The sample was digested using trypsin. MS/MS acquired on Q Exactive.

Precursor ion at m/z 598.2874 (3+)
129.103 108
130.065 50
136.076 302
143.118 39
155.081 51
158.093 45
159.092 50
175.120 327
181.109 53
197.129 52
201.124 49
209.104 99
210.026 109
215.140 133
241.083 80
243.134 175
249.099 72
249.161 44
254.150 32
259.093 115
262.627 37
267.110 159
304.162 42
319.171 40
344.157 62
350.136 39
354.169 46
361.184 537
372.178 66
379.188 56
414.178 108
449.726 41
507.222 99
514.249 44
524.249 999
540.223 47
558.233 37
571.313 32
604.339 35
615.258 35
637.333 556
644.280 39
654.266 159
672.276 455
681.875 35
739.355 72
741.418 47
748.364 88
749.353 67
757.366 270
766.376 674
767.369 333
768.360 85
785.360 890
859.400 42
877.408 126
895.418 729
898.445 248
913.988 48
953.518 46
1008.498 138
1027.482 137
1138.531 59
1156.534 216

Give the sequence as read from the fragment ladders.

The precursor ion (m/z 598.2874, charge 3+) has a neutral mass of 1791.840 Da.

y series, read from the C-terminus, beginning at water plus a proton (19.018):
y1 175.120: +156.102 = R
y2 304.162: +129.042 = E
y3 361.184: +57.022 = G
y4 524.249: +163.065 = Y
y5 637.333: +113.084 = L/I
y6 766.376: +129.043 = E
y7 895.418: +129.042 = E
y8 1008.498: +113.080 = L/I
Remaining mass between the last y ion and MH+: 784.35 = an unresolved gap

b fragments, read from the N-terminus, starting with one proton (1.007):
b2 267.110: +266.103 = a gap, perhaps E + H
b3 414.178: +147.068 = F
b5 558.233: +144.055 = a gap, perhaps G + S
b6 615.258: +57.025 = G
b7 672.276: +57.018 = G
b8 785.360: +113.084 = L/I
b9 898.445: +113.085 = L/I
b10 1027.482: +129.037 = E
b11 1156.534: +129.052 = E

These steps get as far as [266.103]F[144.055]GGLLEELYGER, leaving the gaps open. Leu and Ile weigh the same, so both are written L.

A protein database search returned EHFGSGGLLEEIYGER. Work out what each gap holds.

Gap 266.103 -> EH (266.102)
Gap 144.055 -> GS (144.053)
Total: 1791.843 Da calculated, 1791.840 Da from the precursor.

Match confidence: 0.99
Ions assigned: 524.249 is y4 | 785.360 is b8 | 895.418 is y7 | 766.376 is y6 | 637.333 is y5 | 361.184 is y3 | 672.276 is b7 | 175.120 is y1 | 136.076 is immonium Y | 757.366 is a8 | 898.445 is b9 | 1156.534 is b11 | 243.134 is internal LE | 654.266 is b7-18 | 267.110 is b2 | 1008.498 is y8 | 1027.482 is b10 | 215.140 is internal LE-28 | 877.408 is y7-18 | 259.093 is internal EE | 414.178 is b3 | 507.222 is y4-17 | 748.364 is y6-18 | 241.083 is internal EE-18 | 249.099 is b2-18 | 749.353 is y6-17 | 372.178 is internal LEE | 344.157 is y3-17 | 1138.531 is b11-18 | 540.223 is b5-18 | 354.169 is internal LEE-18 | 158.093 is y1-17 | 514.249 is b10^2 | 304.162 is y2 | 449.726 is b9^2 | 319.171 is y5^2 | 350.136 is internal YGE | 644.280 is a7 | 262.627 is y4^2 | 558.233 is b5 | 615.258 is b6